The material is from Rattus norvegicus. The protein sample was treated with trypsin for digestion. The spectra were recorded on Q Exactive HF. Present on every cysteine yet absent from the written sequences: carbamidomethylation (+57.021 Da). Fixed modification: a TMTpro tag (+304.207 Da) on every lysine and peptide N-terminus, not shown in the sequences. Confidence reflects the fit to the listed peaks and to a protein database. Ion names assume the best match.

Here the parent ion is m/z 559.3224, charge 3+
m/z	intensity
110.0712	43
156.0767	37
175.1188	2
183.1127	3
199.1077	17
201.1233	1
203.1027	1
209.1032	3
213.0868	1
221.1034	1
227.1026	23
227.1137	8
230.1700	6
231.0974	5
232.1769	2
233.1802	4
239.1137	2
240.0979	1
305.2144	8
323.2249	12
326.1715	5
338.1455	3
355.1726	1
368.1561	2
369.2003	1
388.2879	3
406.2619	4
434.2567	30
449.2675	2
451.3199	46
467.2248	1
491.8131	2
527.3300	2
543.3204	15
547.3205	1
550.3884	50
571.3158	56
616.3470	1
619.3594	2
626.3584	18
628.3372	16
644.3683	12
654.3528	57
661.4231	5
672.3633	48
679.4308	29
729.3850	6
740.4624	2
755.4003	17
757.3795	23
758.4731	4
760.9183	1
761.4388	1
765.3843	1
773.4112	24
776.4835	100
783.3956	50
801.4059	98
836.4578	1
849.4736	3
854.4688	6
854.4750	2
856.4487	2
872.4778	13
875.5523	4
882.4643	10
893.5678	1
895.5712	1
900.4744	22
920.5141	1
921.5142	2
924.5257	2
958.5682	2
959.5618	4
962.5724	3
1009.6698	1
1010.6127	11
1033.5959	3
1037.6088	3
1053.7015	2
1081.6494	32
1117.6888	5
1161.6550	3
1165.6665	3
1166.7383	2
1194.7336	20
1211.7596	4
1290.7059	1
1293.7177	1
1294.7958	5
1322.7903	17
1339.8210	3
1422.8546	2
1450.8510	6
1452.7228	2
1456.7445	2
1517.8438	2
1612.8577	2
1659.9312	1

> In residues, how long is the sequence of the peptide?
Peptide length = 9 residues.

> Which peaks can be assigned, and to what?
451.3199 is y1 +K, 550.3884 is y2 +V, 679.4308 is y3 +E, 776.4835 is y4 +P, 875.5523 is y5 +V, 434.2567 is b1 +E, 571.3158 is b2 +H, 672.3633 is b3 +T, 801.4059 is b4 +E, 900.4744 is b5 +V, 661.4231 is y3-H2O, 758.4731 is y4-H2O, 654.3528 is b3-H2O, 783.3956 is b4-H2O, 882.4643 is b5-H2O, 406.2619 is a1, 543.3204 is a2, 644.3683 is a3, 773.4112 is a4, 872.4778 is a5, 199.1077 is internal PE-CO, 203.1027 is internal TE-CO, 213.0868 is internal TE-H2O, 221.1034 is internal HT-H2O, 227.1026 is internal PE, 231.0974 is internal TE, 239.1137 is internal HT, 326.1715 is internal EVP, 368.1561 is internal HTE, 467.2248 is internal HTEV, 110.0712 is immonium H, 305.2144 is intact tag

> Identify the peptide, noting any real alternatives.
EHTEVPEVK
Est. probability: 99%

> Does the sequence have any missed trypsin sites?
There are none.